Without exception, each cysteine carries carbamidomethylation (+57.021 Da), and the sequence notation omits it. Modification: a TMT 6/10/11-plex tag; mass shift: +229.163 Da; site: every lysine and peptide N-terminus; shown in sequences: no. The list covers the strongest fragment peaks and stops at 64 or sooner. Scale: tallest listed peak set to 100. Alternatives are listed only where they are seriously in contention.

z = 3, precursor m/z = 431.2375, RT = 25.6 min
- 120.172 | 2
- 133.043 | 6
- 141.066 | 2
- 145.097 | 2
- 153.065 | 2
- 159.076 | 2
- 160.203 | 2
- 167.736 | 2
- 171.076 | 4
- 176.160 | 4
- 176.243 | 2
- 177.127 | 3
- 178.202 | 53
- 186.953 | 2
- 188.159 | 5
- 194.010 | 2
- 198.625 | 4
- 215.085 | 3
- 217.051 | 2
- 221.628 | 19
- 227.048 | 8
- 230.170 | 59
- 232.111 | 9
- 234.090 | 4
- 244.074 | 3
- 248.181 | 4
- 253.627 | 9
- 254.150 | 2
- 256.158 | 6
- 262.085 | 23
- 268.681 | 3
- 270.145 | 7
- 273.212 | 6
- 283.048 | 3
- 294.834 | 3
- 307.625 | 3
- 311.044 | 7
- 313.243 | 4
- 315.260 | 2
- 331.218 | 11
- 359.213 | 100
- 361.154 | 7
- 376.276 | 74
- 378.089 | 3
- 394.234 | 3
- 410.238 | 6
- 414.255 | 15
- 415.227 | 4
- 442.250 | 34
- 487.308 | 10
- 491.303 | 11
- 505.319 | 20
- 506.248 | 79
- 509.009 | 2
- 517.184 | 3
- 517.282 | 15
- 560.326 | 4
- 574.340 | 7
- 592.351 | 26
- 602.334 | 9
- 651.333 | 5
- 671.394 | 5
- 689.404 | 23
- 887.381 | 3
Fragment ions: 376.276 is y1 +K | 505.319 is y2 +E | 592.351 is y3 +S | 689.404 is y4 +P | 359.213 is b1 +E | 506.248 is b2 +M[Oxidation] | 487.308 is y2-H2O | 574.340 is y3-H2O | 671.394 is y4-H2O | 442.250 is b2-CH4SO | 331.218 is a1 | 230.170 is intact tag
Possible peptides:
- EM[Oxidation]PPSEK (almost certain, 99%)
PTMs: oxidation on M2; Elemental formula: C50[13C]8H96N10[15N]2O18S; Monoisotopic mass: 1290.6895 Da; Cleavages seen: 6 of 6; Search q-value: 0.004; Protein: ATP-binding cassette sub-family F member 2 (Abcf2, Q99LE6); Residues whose order the peaks leave open: none

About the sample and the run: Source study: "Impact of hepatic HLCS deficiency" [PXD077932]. The sample was taken from Mus musculus. Sample conditions: run type: fraction series; material: liver; genotype: Hlcs floxed; time: 24 h fasted; tmt mix: eGFP-injected control and iCre-injected Hlcs liver knockout; fraction: 24. Digestion protease: trypsin. Acquisition: HCD on Orbitrap Fusion Lumos.